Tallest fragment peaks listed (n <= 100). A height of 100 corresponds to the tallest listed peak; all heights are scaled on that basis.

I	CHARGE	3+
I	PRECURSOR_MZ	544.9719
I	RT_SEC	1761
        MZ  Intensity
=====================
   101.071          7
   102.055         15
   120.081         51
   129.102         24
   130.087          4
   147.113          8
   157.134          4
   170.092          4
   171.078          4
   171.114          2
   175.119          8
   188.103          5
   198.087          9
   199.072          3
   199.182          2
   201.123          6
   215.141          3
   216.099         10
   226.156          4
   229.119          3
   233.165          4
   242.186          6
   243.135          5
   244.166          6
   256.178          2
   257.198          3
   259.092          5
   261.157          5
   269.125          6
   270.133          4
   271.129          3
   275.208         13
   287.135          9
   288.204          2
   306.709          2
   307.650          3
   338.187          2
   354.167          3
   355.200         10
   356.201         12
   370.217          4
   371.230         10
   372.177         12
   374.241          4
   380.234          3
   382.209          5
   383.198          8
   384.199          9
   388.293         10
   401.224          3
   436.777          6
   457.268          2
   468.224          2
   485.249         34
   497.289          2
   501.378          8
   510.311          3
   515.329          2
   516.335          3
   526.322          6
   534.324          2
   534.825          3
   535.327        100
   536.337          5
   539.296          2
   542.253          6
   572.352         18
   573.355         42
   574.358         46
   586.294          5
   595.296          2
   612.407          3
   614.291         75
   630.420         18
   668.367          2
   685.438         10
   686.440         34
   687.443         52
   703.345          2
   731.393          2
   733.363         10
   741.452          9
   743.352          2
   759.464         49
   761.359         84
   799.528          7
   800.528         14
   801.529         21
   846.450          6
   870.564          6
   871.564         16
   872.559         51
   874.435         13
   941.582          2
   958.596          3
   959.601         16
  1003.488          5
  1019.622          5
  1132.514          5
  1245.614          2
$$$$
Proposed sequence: RVNDEFIEEIIKK
Reliability: firm
Not ruled out: none in contention
Modified residues: none | Precursor error: +3.4 ppm | Backbone bonds with an ion: 11 of 12 | Species: Methanococcus maripaludis | Neutral mass: 1631.894 Da | Residues whose order the peaks leave open: R1-V2
Explained peaks:
m/z 102.055: Imm-E
m/z 120.081: b2-NH3²⁺
m/z 129.102: y1-H2O
m/z 130.087: y1-NH3
m/z 147.113: y1
m/z 215.141: int(IE-CO)
m/z 242.186: int(IK)
m/z 243.135: int(IE)
m/z 256.178: b2
m/z 257.198: y2-H2O
m/z 259.092: int(EE)
m/z 275.208: y2
m/z 306.709: y5-H2O²⁺
m/z 307.650: b5²⁺
m/z 370.217: b3
m/z 371.230: y6-H2O²⁺
m/z 372.177: b6-H2O²⁺
m/z 380.234: y6²⁺
m/z 388.293: y3
m/z 436.777: y7²⁺
m/z 468.224: b4-NH3
m/z 485.249: b4
m/z 501.378: y4
m/z 510.311: y8²⁺
m/z 539.296: prec-NH3³⁺
m/z 586.294: a5
m/z 612.407: y5-H2O
m/z 614.291: b5
m/z 630.420: y5
m/z 733.363: a6
m/z 741.452: y6-H2O
m/z 743.352: b6-H2O
m/z 759.464: y6
m/z 761.359: b6
m/z 846.450: a7
m/z 874.435: b7
m/z 1003.488: b8
m/z 1019.622: y8
m/z 1245.614: b10

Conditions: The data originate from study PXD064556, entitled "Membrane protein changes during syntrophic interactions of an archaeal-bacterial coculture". Species in the dataset: Nitratidesulfovibrio vulgaris str. Hildenborough and Methanococcus maripaludis S2. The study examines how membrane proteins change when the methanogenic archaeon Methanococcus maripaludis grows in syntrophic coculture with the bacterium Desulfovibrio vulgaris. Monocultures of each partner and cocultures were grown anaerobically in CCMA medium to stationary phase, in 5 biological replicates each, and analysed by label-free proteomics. Recorded for this sample: treatment: monoculture; material: whole cells; medium: CCMA medium, anaerobic, 37 °C; time: stationary phase. Protein cleavage by trypsin. These are HCD spectra acquired on Orbitrap Exploris 480.